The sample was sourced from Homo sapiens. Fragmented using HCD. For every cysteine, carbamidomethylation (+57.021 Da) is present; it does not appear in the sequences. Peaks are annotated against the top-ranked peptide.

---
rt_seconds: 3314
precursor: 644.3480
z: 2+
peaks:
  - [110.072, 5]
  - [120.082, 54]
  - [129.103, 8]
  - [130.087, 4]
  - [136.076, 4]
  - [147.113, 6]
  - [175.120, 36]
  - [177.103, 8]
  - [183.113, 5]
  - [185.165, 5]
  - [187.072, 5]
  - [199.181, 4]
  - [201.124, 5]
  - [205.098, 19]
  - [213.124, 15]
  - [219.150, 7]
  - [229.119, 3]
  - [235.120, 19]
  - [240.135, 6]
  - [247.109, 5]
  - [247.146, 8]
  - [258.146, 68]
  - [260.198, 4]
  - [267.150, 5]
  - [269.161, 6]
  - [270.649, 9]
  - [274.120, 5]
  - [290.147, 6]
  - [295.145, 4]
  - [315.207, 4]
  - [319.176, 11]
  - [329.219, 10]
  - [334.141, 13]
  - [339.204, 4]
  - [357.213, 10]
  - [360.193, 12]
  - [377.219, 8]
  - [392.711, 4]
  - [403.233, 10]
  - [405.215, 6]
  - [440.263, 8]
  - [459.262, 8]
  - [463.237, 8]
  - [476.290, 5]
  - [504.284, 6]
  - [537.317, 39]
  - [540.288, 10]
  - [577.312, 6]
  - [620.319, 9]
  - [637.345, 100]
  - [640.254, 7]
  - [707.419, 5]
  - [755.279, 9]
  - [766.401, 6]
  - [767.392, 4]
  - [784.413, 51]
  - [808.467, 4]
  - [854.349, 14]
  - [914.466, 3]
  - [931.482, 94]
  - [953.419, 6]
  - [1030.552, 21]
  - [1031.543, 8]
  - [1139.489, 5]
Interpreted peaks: y(1) at 175.120, y(2) at 290.147, y(3) at 403.233, y(4) at 540.288, y(5) at 637.345, y(5)^2+ at 319.176, y(6) at 784.413, y(6)^2+ at 392.711, y(7) at 931.482, y(8) at 1030.552, b(3) at 258.146, b(4) at 357.213, b(5) at 504.284, y(5)-17 at 620.319, y(6)-18 at 766.401, y(6)-17 at 767.392, b(3)-18 at 240.135, b(4)-18 at 339.204, a(4) at 329.219, a(5) at 476.290, LD-28 internal at 201.124, VF-28 internal at 219.150, LD internal at 229.119, PH internal at 235.120, VF internal at 247.146, FF-28 internal at 267.150, FF internal at 295.145, immonium H at 110.072, immonium F at 120.082
Candidate peptides:
1. SGLVFFPHLDR | 99%
Mods: none | Calculated monoisotopic mass: 1286.6772 Da | Explained intensity: 67% | Protein: Nuclease EXOG, mitochondrial (EXOG, Q9Y2C4) | Position in protein: 276-286 | Species: Homo sapiens | Order not fixed by the main ion series: S1-L3